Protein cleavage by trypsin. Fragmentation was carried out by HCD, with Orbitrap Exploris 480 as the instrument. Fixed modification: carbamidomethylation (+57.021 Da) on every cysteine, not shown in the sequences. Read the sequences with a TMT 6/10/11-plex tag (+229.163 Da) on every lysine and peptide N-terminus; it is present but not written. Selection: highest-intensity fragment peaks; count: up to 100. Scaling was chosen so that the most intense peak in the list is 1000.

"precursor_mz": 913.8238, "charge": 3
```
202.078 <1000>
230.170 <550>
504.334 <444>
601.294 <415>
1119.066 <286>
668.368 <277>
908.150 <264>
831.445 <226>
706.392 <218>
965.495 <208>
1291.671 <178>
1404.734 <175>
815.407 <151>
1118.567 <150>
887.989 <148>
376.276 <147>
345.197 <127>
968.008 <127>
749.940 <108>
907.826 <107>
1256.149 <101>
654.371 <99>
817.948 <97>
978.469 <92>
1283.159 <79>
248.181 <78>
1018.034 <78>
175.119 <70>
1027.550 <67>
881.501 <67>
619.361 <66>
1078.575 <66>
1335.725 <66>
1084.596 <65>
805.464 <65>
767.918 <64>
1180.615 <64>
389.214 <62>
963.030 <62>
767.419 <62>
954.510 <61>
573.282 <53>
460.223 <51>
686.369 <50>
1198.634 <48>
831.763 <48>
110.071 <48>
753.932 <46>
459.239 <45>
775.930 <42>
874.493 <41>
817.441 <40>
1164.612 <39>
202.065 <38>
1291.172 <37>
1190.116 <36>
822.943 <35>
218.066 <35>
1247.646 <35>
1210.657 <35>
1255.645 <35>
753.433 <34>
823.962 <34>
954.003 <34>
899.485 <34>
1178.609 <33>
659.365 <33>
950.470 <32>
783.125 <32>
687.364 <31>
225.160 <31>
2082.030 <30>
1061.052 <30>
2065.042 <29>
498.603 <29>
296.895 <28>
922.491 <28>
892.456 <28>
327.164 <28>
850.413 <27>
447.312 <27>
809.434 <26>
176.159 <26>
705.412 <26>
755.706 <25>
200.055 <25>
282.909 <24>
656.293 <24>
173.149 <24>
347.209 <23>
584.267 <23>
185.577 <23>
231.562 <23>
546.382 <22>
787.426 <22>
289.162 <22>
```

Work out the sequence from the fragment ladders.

The precursor has m/z 913.8238 and charge 3+, which gives a neutral mass of 2738.450 Da.

y ions, from the C-terminus, starting at water plus a proton (19.018):
y1 376.276: +357.258 = K(+229.16)
y2 447.312: +71.036 = A
y3 504.334: +57.022 = G
y4 619.361: +115.027 = tentatively D
y5 706.392: +87.031 = S
y6 805.464: +99.072 = V
y7 965.495: +160.031 = C(+57.02)
y8 1078.575: +113.080 = L/I
y ion 1404.734: +326.159 = unidentified residues
From the last y ion up to MH+: 1334.72 = unidentified residues

The b ladder begins at 1.007 (a proton) and is read from the N-terminus:
b1 345.197: +344.190 = D with the terminal +229.16
b2 459.239: +114.042 = N
b3 573.282: +114.043 = N
b4 686.369: +113.087 = L/I
b5 815.407: +129.038 = E
b6 978.469: +163.062 = Y
b7 1335.725: +357.256 = K(+229.16)

Combined: DNNLEYK{326.159}LCVS{115.027}GAK. These steps give only the mass of each gap. Read L as L or I.

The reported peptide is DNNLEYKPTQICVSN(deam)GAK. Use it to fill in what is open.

Gap 326.159 -> PTQ (326.159)
Gap 115.027 -> N(deam) (115.027)
Peptide mass: 2738.452 Da (calculated).

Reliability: 0.99
Interpreted peaks: 230.170 [cleaved tag]; 327.164 [PTQ internal]; 345.197 [b1]; 376.276 [y1]; 447.312 [y2]; 459.239 [b2]; 460.223 [ICVS internal]; 504.334 [y3]; 573.282 [b3]; 619.361 [y4]; 659.365 [b7-H2O++]; 668.368 [b7++]; 686.369 [b4]; 706.392 [y5]; 767.419 [b9++]; 767.918 [b9++ iso1]; 805.464 [y6]; 815.407 [b5]; 831.445 [b10++]; 881.501 [y12++]; 887.989 [b11++]; 907.826 [prec-H2O+++]; 908.150 [prec-NH3+++]; 950.470 [a6]; 954.510 [y13-NH3++]; 963.030 [y13++]; 965.495 [y7]; 968.008 [b12++]; 978.469 [b6]; 1027.550 [y14++]; 1061.052 [b14++]; 1078.575 [y8]; 1118.567 [b15++]; 1119.066 [b15++ iso1]; 1335.725 [b7]; 1404.734 [y11]